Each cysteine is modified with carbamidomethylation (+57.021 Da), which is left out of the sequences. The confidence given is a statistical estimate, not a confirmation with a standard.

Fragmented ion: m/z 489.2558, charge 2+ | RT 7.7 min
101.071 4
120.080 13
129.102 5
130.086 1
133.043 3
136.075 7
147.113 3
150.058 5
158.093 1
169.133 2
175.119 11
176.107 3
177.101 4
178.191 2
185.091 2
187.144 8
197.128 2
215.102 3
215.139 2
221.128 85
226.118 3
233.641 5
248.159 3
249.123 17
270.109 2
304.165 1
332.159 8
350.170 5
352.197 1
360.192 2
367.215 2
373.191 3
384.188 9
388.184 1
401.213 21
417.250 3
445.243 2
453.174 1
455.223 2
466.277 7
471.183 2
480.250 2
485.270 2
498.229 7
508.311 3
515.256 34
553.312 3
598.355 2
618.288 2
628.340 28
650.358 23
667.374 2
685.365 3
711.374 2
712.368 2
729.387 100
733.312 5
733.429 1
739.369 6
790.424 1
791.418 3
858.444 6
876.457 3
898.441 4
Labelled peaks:
- 729.39: y6
- 221.13: a2
- 515.26: y4
- 628.34: y5
- 401.21: y3
- 249.12: b2
- 120.08: immonium F
- 175.12: y1
- 384.19: y3-17
- 187.14: int. TI-28
- 332.16: b3-18
- 498.23: y4-17
- 858.44: y7-18
- 350.17: b3
- 876.46: y7
- 215.14: int. TI
- 480.25: precursor-18^2
- 197.13: int. TI-18
- 712.37: y6-17
- 711.37: y6-18
- 445.24: b4-18
- 158.09: y1-17
- 304.17: y2
What it could be:
1) TFTINPER: 99%
PTMs: none
Bond coverage: 7 of 7
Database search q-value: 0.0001
Order not fixed by the main ion series: none

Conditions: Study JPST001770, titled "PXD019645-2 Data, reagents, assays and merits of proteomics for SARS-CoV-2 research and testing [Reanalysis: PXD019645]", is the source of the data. Enzyme: trypsin. The experiment used Orbitrap Fusion Lumos as its mass spectrometer.